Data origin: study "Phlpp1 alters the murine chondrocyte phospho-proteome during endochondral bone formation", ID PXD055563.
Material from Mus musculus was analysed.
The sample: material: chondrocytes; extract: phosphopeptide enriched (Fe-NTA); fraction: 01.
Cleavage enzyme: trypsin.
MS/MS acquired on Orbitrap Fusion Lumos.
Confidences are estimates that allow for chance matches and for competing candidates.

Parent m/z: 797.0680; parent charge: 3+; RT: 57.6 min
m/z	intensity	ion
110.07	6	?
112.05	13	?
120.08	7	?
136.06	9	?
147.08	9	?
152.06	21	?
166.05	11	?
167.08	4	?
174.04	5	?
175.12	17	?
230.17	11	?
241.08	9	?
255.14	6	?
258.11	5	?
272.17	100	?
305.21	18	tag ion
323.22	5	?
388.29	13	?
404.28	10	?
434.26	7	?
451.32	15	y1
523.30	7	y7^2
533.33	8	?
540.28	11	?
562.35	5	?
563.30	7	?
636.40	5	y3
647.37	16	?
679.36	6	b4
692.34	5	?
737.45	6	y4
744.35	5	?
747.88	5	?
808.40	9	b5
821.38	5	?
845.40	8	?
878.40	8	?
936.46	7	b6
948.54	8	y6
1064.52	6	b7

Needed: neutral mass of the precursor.
Neutral mass: 2388.182 Da; formula: (m/z − 1.00728) × 3.

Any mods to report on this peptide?
Yes, it has a TMTpro tag on the N-terminus, phosphorylation on S9 and a TMTpro tag on K16.

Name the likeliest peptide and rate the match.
{"[+304.2071]-SESAEQQIS[+79.9663]PPNTNAK[+304.2071]": "99%"}

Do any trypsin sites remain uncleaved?
There are none.

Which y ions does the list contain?
y1, y3, y4, y6 and y7.

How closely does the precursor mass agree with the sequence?
The m/z calculates to 797.0679, so the error is +0.1 ppm.

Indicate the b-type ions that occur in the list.
b4, b5, b6 and b7.